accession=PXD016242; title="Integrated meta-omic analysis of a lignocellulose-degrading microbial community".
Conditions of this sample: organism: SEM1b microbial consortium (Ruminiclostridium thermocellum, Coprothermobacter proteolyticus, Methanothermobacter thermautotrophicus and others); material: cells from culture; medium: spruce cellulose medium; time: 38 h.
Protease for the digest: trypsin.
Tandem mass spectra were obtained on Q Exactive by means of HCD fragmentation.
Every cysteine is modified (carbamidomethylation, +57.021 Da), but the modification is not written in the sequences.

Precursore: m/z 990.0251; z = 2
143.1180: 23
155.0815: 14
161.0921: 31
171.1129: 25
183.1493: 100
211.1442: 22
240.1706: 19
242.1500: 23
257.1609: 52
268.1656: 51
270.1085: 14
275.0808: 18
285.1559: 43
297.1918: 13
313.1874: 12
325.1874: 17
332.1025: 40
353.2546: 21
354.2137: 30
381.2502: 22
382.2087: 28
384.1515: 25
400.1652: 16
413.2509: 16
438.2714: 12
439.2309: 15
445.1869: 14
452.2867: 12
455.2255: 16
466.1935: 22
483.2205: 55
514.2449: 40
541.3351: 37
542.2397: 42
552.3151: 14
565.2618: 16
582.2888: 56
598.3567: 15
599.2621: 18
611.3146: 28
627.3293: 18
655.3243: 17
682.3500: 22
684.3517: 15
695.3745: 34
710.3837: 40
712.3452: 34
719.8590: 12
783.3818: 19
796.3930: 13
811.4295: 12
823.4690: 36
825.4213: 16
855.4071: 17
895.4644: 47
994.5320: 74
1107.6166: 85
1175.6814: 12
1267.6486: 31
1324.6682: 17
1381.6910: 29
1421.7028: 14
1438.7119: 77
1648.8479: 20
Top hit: GGGIKPGDNVVICGGGPIGIAA (99%)
Chemical formula: C85H143N25O27S
Precursor mass error: +2.6 ppm
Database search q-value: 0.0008
From protein: L-threonine 3-dehydrogenase Tdh (tdh, L7VMY8)
Precursor neutral mass: 1978.036 Da
Marked peaks: y2 = 161.0921, int GIA = 242.1500, a4 = 257.1609, int GPI = 268.1656, int PGD = 270.1085, int CGG = 275.0808, b4 = 285.1559, y4-H2O = 313.1874, int GGPI = 325.1874, int CGGG = 332.1025, int PIGI = 381.2502, int PGDN = 384.1515, b5 = 413.2509, int PIGIA = 452.2867, int PGDNV = 483.2205, y6 = 541.3351, int PGDNVV = 582.2888, y7 = 598.3567, b8 = 682.3500, b16²⁺ = 719.8590, b9 = 796.3930, b10 = 895.4644, b11 = 994.5320, b12 = 1107.6166, b13 = 1267.6486, b14 = 1324.6682, b15 = 1381.6910, b16 = 1438.7119, b18 = 1648.8479